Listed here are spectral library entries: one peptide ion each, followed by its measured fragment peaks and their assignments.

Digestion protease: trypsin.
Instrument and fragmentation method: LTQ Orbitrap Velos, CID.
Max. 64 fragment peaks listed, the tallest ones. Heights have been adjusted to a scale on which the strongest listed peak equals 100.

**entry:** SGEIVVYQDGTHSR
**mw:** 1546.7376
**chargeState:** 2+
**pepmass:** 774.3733
         m/e    Rel. Int.          Ion
--------------------------------------
     262.150            5           y2
     274.102           12           b3
     328.148            4
     355.161            3
     359.192            7           a4
     369.176            6       b4-H2O
     373.170            5
     387.187           20           b4
     399.209            9           y3
     414.272            5
     423.225            4
     441.232            8
     458.267           11
     459.308            7
     468.244           13       b5-H2O
     472.239            4
     486.255           39           b5
     496.261           29
     500.255            5           y4
     513.313           47
     531.749            5         y9++
     539.268            5       y5-H2O
     540.308            6
     557.277           39           y5
     567.312           11       b6-H2O
     581.285           20        y10++
     585.323           34           b6
     586.336            7
     587.350            3
     595.329            8
     608.272            3
     637.827           18        y11++
     649.321            3
     650.290            6
     672.303           30           y6
     702.346            4        y12++
     703.360            3
     710.356            3
     720.399            3
     730.374            4       b7-H2O
     731.404            8
     743.355            6
     748.386           13           b7
     754.475            4
     755.457            9
     756.358           13
     757.429            4
     758.404            5
     763.350            6
     783.342            4       y7-NH3
     800.363           37           y7
     876.445            5           b8
     940.449            3
     945.414            7       y8-H2O
     949.376            4
     963.426          100           y8
     991.472           13           b9
    1030.439            4
    1044.480            5       y9-H2O
    1048.453            7
    1062.495           80           y9
    1161.561           28          y10
    1286.599            5          b12
    1373.630            3          b13
Assignment confidence: confident, 99%